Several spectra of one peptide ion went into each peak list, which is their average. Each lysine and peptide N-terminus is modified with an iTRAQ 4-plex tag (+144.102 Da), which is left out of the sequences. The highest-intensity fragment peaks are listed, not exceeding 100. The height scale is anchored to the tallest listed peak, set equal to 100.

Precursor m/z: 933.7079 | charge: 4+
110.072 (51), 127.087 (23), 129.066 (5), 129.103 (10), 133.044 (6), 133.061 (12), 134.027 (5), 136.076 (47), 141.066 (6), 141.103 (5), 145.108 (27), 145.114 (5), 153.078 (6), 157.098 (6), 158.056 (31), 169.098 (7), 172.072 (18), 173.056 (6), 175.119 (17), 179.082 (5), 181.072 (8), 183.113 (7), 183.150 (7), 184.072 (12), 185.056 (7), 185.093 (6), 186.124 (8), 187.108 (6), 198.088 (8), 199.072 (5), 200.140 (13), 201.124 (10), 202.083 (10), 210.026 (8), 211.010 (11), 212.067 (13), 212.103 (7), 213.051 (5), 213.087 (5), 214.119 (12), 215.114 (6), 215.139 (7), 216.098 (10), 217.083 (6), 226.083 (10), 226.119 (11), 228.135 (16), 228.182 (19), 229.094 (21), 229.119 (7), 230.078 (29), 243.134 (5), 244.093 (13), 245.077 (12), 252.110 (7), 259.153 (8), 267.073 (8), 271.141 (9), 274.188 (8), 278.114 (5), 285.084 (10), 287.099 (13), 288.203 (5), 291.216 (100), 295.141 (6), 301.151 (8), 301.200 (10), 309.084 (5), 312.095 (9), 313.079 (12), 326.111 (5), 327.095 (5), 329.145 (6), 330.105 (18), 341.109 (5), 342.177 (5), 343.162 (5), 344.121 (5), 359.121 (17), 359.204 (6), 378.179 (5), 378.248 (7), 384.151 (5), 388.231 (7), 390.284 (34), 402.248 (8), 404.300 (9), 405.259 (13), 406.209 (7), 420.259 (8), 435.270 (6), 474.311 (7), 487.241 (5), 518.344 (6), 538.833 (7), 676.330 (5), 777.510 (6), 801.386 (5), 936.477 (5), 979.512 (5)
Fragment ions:
* 175.119 = y1
* 359.204 = y3
* 801.386 = y7
* 259.153 = b1
* 936.477 = b14 2+
* 342.177 = y3-NH3
* 136.076 = imm(Y)
* 145.108 = cleaved tag
Suggested sequence: NINVDDKNINVDDNYINVDNNNINVNDSPR 60%

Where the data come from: Organism(s): Plasmodium falciparum. Ion dissociation was performed by HCD.